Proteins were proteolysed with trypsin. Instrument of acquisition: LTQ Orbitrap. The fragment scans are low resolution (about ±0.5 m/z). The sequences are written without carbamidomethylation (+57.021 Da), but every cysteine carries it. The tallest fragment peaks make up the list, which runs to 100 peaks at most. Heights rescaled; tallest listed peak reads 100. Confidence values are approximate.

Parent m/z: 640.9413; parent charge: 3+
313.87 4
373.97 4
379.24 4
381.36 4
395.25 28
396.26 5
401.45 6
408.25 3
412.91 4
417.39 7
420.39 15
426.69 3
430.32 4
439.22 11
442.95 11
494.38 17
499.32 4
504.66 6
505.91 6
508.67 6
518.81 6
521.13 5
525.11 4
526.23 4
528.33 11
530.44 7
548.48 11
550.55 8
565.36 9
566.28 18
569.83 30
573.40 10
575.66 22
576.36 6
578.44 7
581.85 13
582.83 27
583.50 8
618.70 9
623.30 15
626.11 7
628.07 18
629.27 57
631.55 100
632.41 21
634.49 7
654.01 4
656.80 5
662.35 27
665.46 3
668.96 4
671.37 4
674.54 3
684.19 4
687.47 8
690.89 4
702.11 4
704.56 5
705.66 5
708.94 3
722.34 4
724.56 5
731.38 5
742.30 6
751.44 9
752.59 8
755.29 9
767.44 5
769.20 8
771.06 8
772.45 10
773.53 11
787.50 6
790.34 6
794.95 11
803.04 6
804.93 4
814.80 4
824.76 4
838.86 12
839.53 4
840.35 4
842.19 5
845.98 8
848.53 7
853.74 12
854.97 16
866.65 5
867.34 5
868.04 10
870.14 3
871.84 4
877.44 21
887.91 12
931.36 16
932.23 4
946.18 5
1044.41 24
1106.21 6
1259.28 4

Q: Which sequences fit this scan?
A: VLGQAGS[+79.9663]S[+79.9663]ALSQNQSGEK - confident

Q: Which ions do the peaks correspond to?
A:
- y4, 420.39
- y6 +NQ, 662.35
- y7 +Q, 790.34
- y8 +S, 877.44
- y8++, 439.22
- y16++, 854.97
- b9, 931.36
- b10 +L, 1044.41
- b11++ +S, 566.28
- b13++ +QN, 687.47
- b14++ +Q, 751.44
- b15++ +S, 794.95
- b17++ +GE, 887.91
- y7-H2O, 772.45
- y16-H2O++, 845.98
- b17-H3PO4++, 838.86
- b9 isotope, 932.23

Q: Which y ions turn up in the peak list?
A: y4, y6, y7, y8 and y16.

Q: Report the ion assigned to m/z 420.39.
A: mz=420.39; ion=y4; description=the last 4 residues (SGEK), charge 1+

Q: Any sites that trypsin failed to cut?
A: Count: 0.